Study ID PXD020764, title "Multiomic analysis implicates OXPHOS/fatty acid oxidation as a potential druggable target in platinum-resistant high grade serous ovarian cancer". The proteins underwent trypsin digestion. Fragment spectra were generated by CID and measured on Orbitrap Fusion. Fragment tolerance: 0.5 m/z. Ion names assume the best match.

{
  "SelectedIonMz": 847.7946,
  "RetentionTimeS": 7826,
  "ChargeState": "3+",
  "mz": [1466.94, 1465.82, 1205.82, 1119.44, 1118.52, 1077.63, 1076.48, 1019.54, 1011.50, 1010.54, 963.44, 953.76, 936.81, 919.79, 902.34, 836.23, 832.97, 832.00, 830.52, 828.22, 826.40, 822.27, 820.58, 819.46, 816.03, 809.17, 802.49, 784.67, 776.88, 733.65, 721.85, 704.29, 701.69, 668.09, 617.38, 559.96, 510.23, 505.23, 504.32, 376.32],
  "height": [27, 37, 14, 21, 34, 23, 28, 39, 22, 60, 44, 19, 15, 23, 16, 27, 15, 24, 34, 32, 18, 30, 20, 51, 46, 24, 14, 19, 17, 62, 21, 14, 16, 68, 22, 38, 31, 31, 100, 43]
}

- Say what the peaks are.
  y1 +K[+229.1629] 376.32, y2 +Q 504.32, y3 +I 617.38, y4 +S 704.29, y5 +D 819.46, y7 +SK[+42.0106] 1076.48, b7^2 510.23, b8 +V 1118.52, b8^2 559.96, b11 +SFI 1465.82, b11^2 733.65, b12^2 +S 776.88, b14^2 +K[+42.0106]D 919.79, b15^2 +S 963.44, y5-NH3 802.49, b16-H2O^2 1010.54, b16^2 or b7 1019.54, y2 isotope 505.23, y5 isotope 820.58, y7 isotope 1077.63, b8 isotope 1119.44, b11 isotope 1466.94

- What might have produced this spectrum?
  [+229.1629]-DADVQNFVSFISK[+42.0106]DSIQK[+229.1629] - 99%

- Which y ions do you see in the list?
  y1, y2, y3, y4, y5 and y7.